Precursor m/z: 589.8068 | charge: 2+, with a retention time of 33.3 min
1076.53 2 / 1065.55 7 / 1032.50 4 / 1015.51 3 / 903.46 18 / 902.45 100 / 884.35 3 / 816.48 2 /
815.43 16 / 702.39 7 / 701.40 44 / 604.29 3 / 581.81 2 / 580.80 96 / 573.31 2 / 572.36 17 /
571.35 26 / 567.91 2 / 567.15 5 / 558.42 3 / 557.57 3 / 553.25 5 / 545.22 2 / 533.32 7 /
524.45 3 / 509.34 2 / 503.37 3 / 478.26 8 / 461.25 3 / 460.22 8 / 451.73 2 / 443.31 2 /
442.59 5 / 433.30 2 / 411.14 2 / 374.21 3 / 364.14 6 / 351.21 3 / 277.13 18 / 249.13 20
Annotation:
ion	m/z
y3 +NIK	374.21
y4 +E	503.37
y5 +T	604.29
y6 +P	701.40
y6^2	351.21
y7 +N	815.43
y8 +S	902.45
y8^2	451.73
y9 +Y	1065.55
y9^2	533.32
b2 +IY	277.13
b3 +S	364.14
b4 +N	478.26
b9	1032.50
y8-H2O	884.35
b4-H2O	460.22
b9-NH3	1015.51
a2	249.13
precursor-H2O^2	580.80
y6 13C	702.39
y7 13C	816.48
y8 13C	903.46
Shortlist:
- IYSNPTENIK 0.99
Chemical formula: C52H83N13O18
Precursor error: +1.0 ppm
Share of listed intensity explained: 81%
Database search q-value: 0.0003
Species: Clostridioides difficile
Neutral mass: 1177.599 Da
Residues whose order the peaks leave open: N8-I9

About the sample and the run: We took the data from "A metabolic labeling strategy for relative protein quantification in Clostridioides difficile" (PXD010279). The biological source of the sample is Clostridioides difficile 630. Recorded for this sample: strain: 630Δerm; material: cells; extract: cytosolic protein fraction; medium: brain heart infusion (BHI) complex medium; time: late exponential phase; internal standard: 15N-labelled cells grown on 15N-CDCM. Proteolysis: trypsin. Peptides were fragmented with CID and the spectra were recorded on LTQ Orbitrap Velos. The fragment scans are low resolution (about ±0.5 m/z).